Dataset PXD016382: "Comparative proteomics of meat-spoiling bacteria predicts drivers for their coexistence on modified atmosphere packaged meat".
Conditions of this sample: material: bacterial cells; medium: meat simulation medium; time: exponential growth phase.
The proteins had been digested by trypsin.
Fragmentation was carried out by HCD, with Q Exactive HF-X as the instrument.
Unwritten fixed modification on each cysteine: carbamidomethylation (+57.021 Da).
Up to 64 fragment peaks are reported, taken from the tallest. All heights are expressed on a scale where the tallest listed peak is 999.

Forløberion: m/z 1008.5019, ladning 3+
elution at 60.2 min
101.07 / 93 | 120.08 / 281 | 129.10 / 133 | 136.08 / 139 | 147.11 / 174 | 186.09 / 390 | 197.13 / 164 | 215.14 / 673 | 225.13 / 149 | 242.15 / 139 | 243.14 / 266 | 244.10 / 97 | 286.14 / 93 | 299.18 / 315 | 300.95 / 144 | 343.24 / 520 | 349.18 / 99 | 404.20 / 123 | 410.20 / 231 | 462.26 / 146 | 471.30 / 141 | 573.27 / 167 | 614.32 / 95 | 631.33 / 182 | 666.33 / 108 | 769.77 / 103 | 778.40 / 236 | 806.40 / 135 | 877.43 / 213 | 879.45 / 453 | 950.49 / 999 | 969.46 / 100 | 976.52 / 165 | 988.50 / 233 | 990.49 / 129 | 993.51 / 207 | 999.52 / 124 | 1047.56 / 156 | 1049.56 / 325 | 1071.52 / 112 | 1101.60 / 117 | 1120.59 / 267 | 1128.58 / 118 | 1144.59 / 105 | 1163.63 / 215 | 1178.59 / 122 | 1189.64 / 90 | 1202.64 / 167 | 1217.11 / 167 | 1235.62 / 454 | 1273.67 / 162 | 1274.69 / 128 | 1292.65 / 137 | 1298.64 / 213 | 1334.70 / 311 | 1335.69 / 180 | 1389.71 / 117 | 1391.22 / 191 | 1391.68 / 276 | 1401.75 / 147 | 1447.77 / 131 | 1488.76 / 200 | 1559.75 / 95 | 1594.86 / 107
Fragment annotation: {"y1": 147.11, "y3": 343.24, "y5": 471.30, "y6": 631.33, "y7": 778.40, "y8": 879.45, "y9": 950.49, "y10": 1049.56, "y11": 1120.59, "y12": 1235.62, "y13": 1334.70, "y14": 1447.77, "y15": 1594.86, "y22^2": 1217.11, "y23^2": 1298.64, "b2": 243.14, "y1-H2O": 129.10, "y19-H2O^2": 999.52, "y21-NH3^2": 1128.58, "b2-H2O": 225.13, "b5-H2O": 573.27, "a2": 215.14, "int GQ": 186.09, "int PV": 197.13, "int AVA": 242.15, "int EN": 244.10, "int VDA": 286.14, "int IGQ": 299.18, "Q immonium": 101.07, "F immonium": 120.08, "Y immonium": 136.08}
Leading candidate: EIGQYCQENGHLFLVDAVATFCGAPVK
Posterior probability: 99%
Next best: none in contention
PTMs: only the fixed ones; Calculated mass: 3022.4317 Da; Precursor mass error: +17.2 ppm; Intensity explained: 62%